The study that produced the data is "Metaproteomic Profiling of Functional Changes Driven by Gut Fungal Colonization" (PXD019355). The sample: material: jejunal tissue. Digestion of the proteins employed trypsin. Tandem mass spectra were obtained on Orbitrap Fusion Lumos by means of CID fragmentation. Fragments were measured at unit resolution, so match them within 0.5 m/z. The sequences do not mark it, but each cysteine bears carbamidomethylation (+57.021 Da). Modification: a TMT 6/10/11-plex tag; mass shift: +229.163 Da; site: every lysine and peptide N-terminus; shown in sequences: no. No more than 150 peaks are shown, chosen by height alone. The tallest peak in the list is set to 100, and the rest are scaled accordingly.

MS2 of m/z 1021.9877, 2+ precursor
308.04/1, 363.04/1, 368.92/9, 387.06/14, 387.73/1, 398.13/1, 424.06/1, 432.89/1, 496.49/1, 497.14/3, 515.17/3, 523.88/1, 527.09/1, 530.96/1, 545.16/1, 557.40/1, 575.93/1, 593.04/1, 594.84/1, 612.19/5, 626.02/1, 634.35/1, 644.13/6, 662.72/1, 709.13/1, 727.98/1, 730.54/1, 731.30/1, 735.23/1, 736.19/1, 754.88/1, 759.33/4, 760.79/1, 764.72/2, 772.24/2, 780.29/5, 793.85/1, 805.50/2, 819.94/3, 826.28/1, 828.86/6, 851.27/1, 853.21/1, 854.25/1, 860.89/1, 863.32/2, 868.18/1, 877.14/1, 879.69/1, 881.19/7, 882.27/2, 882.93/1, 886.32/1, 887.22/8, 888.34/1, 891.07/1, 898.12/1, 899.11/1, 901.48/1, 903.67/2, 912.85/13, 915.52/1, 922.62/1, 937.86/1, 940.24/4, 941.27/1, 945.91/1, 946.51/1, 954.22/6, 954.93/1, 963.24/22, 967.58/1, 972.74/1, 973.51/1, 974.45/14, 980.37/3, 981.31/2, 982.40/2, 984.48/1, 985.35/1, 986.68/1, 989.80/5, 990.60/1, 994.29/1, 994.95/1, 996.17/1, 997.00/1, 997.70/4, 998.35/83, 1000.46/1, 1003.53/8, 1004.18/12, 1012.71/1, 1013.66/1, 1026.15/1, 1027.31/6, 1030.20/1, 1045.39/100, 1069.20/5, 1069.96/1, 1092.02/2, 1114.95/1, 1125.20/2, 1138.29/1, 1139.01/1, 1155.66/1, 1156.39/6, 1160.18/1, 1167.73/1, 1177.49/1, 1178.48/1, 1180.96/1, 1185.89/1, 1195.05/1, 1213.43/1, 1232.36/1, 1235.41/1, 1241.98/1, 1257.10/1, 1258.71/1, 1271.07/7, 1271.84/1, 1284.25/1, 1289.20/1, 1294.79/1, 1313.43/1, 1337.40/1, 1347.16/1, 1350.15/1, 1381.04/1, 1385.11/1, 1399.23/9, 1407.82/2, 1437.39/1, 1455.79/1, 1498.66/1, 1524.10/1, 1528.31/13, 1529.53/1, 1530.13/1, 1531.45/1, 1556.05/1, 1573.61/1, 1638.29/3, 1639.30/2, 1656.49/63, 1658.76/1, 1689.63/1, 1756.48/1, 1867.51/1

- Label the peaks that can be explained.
  387.06 is y4, 515.17 is y5 +Q, 772.24 is y7 +QE, 998.35 is y9 +PE, 1069.20 is y10 +A, 1156.39 is y11 +S, 759.33 is b5, 887.22 is b6 +Q, 974.45 is b7 +S, 1045.39 is b8 +A, 1528.31 is b12, 1656.49 is b13 +Q, 368.92 is y4-H2O, 497.14 is y5-H2O, 980.37 is y9-H2O, 1027.31 is b8-H2O, 1399.23 is y13 or b11, 888.34 is b6 13C

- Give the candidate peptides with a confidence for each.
  GEEVDQSAPEQEQPATV
Assignment confidence: 0.99